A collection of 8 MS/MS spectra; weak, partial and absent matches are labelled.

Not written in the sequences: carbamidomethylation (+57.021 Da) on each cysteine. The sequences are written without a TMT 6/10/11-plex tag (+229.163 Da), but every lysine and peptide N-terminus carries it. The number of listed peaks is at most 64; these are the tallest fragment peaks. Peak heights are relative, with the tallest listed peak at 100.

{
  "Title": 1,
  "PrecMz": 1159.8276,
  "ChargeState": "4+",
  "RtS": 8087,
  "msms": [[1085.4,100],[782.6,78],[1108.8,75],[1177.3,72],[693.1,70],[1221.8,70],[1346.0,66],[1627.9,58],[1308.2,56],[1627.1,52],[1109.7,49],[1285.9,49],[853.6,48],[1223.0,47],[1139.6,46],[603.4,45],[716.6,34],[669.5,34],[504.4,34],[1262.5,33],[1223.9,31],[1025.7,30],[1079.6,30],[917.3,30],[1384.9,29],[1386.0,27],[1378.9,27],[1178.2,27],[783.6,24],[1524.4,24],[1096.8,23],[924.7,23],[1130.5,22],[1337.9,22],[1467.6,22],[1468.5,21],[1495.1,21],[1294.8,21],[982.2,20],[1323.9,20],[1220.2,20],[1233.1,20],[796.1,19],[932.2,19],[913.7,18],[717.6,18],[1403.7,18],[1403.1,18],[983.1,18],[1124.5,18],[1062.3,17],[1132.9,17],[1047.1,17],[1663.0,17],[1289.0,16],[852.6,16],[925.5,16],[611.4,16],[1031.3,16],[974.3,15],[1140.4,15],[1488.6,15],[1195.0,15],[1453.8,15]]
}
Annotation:
- y2 +QK, 504.4
- y3 +V, 603.4
- y4 +L, 716.6
- y5 +H, 853.6
- y6 +A, 924.7
- y9 +PSI, 1221.8
- y9^2, 611.4
- y10 +Y, 1384.9
- y10^2, 693.1
- y12 +YD, 1663.0
- y13^2 +Y, 913.7
- y14^2 +H, 982.2
- y15^2 +S, 1025.7
- y19^2, 1289.0
- y20^2 +N, 1346.0
- y21^2 +N, 1403.1
- y22^2 +E, 1467.6
- y27^3, 1177.3
- y30^3 +PND, 1285.9
- b5, 669.5
- b6 +L, 782.6
- b9 +PND, 1108.8
- b12 +GQC, 1453.8
- b13^2 +H, 796.1
- b14^2 +L, 852.6
- b15^2 +E, 917.3
- b16^2 +N, 974.3
- b17^2 +N, 1031.3
- b18^2 +M, 1096.8
- b22^2, 1337.9
- b26^2, 1627.1
- b27^3 +Y, 1139.6
- y4 13C, 717.6
- b6 13C, 783.6
- y6 13C, 925.5
- b9 13C, 1109.7
- y9 13C, 1223.0
- y10 13C, 1386.0
Best hit: LGGIVLPNDGQCHLENNMYTMSHYYDYPSIAHLVQK (prob. 0.99)
Intensity explained: 65%
Precursor neutral mass: 4635.281 Da

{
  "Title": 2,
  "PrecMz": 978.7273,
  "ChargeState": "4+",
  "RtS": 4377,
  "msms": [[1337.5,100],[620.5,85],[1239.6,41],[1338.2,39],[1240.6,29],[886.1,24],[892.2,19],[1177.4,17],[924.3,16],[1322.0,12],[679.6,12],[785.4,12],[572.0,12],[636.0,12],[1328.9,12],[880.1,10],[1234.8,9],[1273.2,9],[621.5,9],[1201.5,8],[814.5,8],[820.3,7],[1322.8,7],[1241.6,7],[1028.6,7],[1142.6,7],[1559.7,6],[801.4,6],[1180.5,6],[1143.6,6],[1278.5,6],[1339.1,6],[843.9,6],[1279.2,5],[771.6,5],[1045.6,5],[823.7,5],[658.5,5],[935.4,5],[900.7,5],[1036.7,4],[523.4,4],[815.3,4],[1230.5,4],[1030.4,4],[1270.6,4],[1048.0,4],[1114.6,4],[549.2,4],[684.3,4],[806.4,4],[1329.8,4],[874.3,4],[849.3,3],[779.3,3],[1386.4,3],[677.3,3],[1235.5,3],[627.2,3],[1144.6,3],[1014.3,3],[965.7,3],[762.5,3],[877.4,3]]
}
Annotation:
- y6, 677.3
- y7 +E, 806.4
- y8 +A, 877.4
- y10 +PA, 1045.6
- y12 +PP, 1239.6
- y12^2, 620.5
- y20^2, 1177.4
- y20^3, 785.4
- y21^2 +D, 1234.8
- y23^2 +SS, 1322.0
- y24^3 +Q, 924.3
- b4, 658.5
- b7 +NQQ, 1028.6
- b9 +NQ, 1270.6
- b9^2, 636.0
- b10^2 +S, 679.6
- b12 +SD, 1559.7
- b17^2, 1201.5
- b19^2 +GS, 1273.2
- b20^2 +Q, 1337.5
- y11^2 or b8^2, 572.0
- y12 13C, 1240.6
Best hit: EVAENQQNQSSDPEEEKGSQPPPAAESQSSLR (prob. 0.99)
Intensity explained: 59%
Precursor neutral mass: 3910.880 Da

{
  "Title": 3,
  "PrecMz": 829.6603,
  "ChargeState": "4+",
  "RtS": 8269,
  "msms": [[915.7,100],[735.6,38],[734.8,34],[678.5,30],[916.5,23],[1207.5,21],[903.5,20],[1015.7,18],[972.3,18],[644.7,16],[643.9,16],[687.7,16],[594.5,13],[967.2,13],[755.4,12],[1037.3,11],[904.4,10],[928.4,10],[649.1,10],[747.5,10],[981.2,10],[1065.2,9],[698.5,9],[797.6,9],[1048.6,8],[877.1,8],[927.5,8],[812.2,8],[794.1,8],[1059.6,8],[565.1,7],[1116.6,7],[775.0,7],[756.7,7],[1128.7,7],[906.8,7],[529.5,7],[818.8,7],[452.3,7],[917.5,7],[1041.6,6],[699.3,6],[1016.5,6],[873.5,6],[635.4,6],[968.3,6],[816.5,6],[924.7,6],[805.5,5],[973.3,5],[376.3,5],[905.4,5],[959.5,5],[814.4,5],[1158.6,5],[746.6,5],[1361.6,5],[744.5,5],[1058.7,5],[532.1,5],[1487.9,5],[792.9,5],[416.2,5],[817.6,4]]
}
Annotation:
- y9, 903.5
- y9^2, 452.3
- y18^2, 915.7
- y19^2 +L, 972.3
- y20^2 +S, 1015.7
- y21^2 +V, 1065.2
- b3 +AEV, 529.5
- b5 +M(ox)A, 747.5
- b7 +PD, 959.5
- b8 +V, 1058.7
- b9^2 +E, 594.5
- b10^2 +V, 643.9
- b21^2, 1207.5
- a6, 816.5
- y9 13C, 904.4
Best hit: AEVM(ox)APDVEVSLPSVETDVQAPGSMLDGAR (prob. 0.90)
Intensity explained: 37%
Precursor neutral mass: 3314.612 Da

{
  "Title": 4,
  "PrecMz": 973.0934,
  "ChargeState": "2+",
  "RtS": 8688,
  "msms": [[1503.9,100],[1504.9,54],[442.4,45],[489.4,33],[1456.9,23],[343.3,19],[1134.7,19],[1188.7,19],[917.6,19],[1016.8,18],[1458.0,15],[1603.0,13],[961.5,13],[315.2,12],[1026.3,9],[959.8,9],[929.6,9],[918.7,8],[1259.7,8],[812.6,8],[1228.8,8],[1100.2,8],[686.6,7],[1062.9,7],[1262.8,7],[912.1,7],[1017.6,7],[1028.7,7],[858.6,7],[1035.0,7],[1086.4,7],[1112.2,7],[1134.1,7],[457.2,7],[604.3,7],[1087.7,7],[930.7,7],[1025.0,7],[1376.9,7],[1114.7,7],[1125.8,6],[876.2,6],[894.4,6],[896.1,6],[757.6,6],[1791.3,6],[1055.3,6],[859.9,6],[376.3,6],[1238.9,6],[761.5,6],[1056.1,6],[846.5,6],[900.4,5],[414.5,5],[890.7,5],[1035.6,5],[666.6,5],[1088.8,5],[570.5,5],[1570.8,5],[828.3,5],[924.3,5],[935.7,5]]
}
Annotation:
- y1 +K, 376.3
- y2 +L, 489.4
- y3 +D, 604.3
- y5 +EL, 846.5
- y6 +A, 917.6
- y7 +V, 1016.8
- y8 +A, 1087.7
- y9 +T, 1188.7
- y10 +A, 1259.7
- y12 +PF, 1503.9
- y13 +V, 1603.0
- b1 +L, 343.3
- b2 +V, 442.4
- b4 +PF, 686.6
- b5 +A, 757.6
- b6 +T, 858.6
- b7 +A, 929.6
- b8 +V, 1028.7
- b10 +AE, 1228.8
- b12 +LD, 1456.9
- a1, 315.2
- a2, 414.5
- y6 13C, 918.7
- b7 13C, 930.7
- y7 13C, 1017.6
- y8 13C, 1088.8
- b12 13C, 1458.0
- y12 13C, 1504.9
Best hit: LVPFATAVAELDLK (prob. 0.99)
Intensity explained: 66%
Precursor neutral mass: 1944.172 Da

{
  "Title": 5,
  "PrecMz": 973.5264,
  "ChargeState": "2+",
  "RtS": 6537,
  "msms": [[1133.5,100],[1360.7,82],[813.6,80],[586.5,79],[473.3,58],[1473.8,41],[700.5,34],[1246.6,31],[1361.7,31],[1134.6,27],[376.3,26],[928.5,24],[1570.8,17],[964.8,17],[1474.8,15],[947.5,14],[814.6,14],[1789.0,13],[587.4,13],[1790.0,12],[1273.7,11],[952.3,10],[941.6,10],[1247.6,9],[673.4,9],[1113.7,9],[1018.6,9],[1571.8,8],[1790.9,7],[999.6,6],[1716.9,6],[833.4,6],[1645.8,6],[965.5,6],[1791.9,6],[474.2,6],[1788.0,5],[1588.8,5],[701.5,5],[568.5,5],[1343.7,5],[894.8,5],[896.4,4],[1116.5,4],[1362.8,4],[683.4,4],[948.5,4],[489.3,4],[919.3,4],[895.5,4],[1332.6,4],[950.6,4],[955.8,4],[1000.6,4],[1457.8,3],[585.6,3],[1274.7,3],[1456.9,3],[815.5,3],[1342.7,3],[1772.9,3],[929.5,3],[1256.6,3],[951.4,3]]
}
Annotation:
- y1 +K, 376.3
- y2 +L, 489.3
- y3 +P, 586.5
- y4 +N, 700.5
- y5 +I, 813.6
- y6 +D, 928.5
- y7 +A, 999.6
- y8 +N, 1113.7
- y9 +C, 1273.7
- y11 +IS, 1473.8
- y12 +D, 1588.8
- y13 +G, 1645.8
- b3 +AGD, 473.3
- b5 +IS, 673.4
- b6 +C, 833.4
- b7 +N, 947.5
- b8 +A, 1018.6
- b9 +D, 1133.5
- b10 +I, 1246.6
- b12 +NP, 1457.8
- b13 +L, 1570.8
- y4-NH3, 683.4
- y9-NH3, 1256.6
- y11-NH3, 1456.9
- b9-NH3, 1116.5
- a11, 1332.6
- y10 or b11, 1360.7
- precursor-H2O^2, 964.8
- b3 13C, 474.2
- y3 13C, 587.4
- y4 13C, 701.5
- y5 13C, 814.6
- b7 13C, 948.5
- b9 13C, 1134.6
- b10 13C, 1247.6
- y9 13C, 1274.7
- y11 13C, 1474.8
Best hit: AGDISCNADINPLK (prob. 0.99)
Intensity explained: 82%
Precursor neutral mass: 1945.038 Da

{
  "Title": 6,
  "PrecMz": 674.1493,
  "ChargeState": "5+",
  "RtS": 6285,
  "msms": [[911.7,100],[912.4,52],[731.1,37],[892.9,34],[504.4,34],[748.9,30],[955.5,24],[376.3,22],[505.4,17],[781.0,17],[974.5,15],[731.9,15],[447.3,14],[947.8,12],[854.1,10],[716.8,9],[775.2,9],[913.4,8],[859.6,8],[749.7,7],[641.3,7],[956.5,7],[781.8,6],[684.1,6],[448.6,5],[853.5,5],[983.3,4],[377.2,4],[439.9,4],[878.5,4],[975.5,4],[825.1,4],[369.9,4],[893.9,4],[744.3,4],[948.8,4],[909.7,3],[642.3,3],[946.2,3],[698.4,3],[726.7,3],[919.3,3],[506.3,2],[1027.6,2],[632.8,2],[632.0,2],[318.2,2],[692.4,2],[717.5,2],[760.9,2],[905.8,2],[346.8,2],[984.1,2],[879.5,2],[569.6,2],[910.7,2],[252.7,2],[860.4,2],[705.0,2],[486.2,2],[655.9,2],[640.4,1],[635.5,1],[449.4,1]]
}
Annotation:
- y1 +K, 376.3
- y2 +A, 447.3
- y3 +G, 504.4
- y4^2 +M, 318.2
- y5 +G, 692.4
- y20^3, 781.0
- b4, 641.3
- b8, 1027.6
- b15^2, 912.4
- b16^2 +A, 947.8
- b23^3, 892.9
- b25^3 +GM, 955.5
- b26^3 +G, 974.5
- b7-H2O, 878.5
- y1 13C, 377.2
- b4 13C, 642.3
- b7-H2O 13C, 879.5
Best hit: APQDPASMPCTRPPSAPHYLTAVGMGAK (prob. 0.90)
Intensity explained: 41%
Precursor neutral mass: 3365.710 Da

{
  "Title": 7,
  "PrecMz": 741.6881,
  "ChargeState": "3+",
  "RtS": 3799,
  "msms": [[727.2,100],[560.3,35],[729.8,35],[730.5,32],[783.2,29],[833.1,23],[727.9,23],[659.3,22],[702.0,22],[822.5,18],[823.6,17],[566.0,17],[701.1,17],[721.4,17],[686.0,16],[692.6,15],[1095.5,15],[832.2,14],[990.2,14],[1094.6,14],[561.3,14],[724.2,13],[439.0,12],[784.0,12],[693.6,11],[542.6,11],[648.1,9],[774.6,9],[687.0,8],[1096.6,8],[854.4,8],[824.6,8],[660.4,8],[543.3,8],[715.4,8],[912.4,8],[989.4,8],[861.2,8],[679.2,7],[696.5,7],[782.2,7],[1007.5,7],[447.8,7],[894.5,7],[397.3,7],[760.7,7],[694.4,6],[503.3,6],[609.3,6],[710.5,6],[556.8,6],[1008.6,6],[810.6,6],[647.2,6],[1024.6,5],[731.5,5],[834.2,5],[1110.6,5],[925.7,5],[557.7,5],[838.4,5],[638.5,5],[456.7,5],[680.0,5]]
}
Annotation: -
Best hit: unassigned
Precursor neutral mass: 2222.042 Da

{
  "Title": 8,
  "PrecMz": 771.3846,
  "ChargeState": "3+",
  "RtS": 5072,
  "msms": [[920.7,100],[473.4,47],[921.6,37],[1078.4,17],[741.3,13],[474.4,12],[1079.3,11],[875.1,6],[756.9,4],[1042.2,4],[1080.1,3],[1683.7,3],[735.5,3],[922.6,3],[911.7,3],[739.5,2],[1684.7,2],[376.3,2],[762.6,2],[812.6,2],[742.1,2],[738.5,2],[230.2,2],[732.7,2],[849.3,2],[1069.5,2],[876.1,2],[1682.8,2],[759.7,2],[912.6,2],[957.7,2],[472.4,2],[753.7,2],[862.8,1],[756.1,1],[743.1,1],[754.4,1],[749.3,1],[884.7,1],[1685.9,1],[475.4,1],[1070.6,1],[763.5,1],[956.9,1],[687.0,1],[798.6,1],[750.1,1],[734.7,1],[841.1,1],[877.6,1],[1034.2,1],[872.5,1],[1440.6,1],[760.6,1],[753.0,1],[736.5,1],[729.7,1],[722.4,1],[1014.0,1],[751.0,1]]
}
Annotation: -
Best hit: unidentified
Precursor neutral mass: 2311.132 Da

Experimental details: Origin (species): Homo sapiens. Protease used: trypsin. Instrument used: Orbitrap Fusion. Fragmentation used: CID. MS2 resolution: low (0.5 m/z tolerance).